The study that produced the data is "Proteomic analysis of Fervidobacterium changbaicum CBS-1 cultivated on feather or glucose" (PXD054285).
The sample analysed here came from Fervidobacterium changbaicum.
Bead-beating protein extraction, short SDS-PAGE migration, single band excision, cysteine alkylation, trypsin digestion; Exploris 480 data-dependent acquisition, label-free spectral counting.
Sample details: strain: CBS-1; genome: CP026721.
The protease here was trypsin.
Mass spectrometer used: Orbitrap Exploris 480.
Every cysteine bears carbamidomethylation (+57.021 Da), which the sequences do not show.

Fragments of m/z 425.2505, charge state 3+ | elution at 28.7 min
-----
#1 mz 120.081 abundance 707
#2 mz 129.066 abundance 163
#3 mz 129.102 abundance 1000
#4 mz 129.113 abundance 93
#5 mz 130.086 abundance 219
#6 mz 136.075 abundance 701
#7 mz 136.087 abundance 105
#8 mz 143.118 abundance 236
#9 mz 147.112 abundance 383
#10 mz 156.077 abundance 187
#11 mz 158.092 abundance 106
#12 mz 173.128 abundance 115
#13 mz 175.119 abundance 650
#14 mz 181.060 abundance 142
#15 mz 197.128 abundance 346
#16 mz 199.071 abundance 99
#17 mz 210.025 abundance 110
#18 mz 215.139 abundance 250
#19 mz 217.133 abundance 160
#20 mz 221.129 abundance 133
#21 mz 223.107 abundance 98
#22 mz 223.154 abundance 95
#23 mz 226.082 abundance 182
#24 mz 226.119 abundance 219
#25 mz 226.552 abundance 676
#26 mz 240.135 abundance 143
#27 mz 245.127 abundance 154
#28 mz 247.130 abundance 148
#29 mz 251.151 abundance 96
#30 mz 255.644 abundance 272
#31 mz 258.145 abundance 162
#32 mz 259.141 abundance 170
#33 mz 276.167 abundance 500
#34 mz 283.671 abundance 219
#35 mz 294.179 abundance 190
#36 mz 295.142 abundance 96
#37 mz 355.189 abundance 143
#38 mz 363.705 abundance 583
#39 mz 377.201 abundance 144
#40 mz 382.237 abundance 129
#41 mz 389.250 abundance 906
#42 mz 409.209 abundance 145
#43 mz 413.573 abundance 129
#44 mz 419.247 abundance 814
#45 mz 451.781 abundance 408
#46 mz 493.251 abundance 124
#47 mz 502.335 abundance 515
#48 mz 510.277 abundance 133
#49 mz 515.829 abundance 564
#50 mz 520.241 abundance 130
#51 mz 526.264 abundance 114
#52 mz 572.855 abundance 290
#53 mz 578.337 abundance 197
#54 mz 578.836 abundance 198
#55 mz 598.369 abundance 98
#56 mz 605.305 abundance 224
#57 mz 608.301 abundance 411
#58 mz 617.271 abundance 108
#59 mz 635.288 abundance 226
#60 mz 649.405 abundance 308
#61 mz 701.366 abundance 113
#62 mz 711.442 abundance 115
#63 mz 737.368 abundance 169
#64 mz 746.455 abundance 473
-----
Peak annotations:
mz,ion
175.119,y(1) +R
276.167,y(2) +T
389.250,y(3) +L
502.335,y(4) +L
649.405,y(5) +F
746.455,y(6) +P
451.781,y(7)++ +R
515.829,y(8)++ +K
572.855,y(9)++ +N
382.237,y(9)+++
158.092,y(1)-NH3
259.141,y(2)-NH3
226.082,b(2)-H2O
510.277,b(4)-H2O
255.644,b(4)-H2O++
419.247,prec-H2O+++
197.128,internal-LT-H2O
215.139,internal-LT
217.133,internal-PF-CO
245.127,internal-PF
120.081,imm(F)
129.113,imm(R)
Top hit: ENKRPFLLTR, 99%
Modified residues: none; Bond coverage: 9 of 9; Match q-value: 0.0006; From protein: DUF5110 domain-containing protein (CBS1_06645, A0ABX5QSD9); Taxon: Fervidobacterium changbaicum; Observed mass: 1272.730 Da; Stretches of unproven order: none